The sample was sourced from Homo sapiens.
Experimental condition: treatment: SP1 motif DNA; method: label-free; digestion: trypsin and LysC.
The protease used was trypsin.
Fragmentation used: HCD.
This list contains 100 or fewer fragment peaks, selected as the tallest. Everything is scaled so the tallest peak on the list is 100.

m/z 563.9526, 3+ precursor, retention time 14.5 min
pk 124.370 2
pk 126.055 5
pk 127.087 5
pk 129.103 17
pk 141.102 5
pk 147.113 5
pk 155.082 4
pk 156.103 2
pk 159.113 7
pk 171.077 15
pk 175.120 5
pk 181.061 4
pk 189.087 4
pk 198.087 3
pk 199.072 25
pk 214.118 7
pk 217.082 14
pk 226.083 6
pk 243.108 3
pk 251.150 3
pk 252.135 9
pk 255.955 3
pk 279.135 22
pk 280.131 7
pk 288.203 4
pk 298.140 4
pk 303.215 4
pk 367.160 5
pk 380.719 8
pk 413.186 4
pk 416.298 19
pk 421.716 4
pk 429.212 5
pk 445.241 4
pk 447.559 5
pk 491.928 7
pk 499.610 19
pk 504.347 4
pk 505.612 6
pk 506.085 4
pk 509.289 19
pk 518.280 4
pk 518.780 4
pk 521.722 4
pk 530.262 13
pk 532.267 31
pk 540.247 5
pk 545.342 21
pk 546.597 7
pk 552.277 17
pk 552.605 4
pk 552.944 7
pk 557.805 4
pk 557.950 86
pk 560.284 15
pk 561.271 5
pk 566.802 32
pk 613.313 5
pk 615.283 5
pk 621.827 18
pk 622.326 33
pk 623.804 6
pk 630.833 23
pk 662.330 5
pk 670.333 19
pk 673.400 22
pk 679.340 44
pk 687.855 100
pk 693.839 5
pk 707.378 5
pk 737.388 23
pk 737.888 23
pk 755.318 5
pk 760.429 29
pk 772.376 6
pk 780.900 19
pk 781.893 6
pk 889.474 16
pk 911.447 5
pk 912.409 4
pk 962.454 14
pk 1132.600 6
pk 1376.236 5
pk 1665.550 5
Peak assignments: y1 +K 147.11; y2 +R 303.22; y3 +L 416.30; y4 +E 545.34; y5 +Q 673.40; y6 +S 760.43; y6^2 380.72; y7 +E 889.47; y7^2 445.24; y8^2 +K 509.29; y9 +D 1132.60; y9^2 566.80; y10^2 +Q 630.83; y11^2 +N 687.86; y12^2 +V 737.39; y12^3 491.93; y13^2 +S 780.90; b2 +ES 217.08; b13^2 772.38; y1-18 129.10; y10-18^2 621.83; y10-17^2 622.33; y11-17^2 679.34; b2-18 199.07; b3-18 298.14; b5-18 540.25; b8-18 912.41; a2 189.09; precursor-18^3 557.95; internal-VN 214.12; internal-NQ 243.11; internal-SVNQ 429.21; y12^2 isotope 737.89
Sequence: ESVNQDKESQELRK
Confidence: near certain, 99%
Next best: none
Modifications: none
Elemental formula: C68H116N22O28
Calculated monoisotopic mass: 1688.8329 Da
Error: +1.8 ppm
Explained intensity: 64%
Bonds covered: 13 of 13
Precursor neutral mass: 1688.836 Da
Order not shown by the fragments: none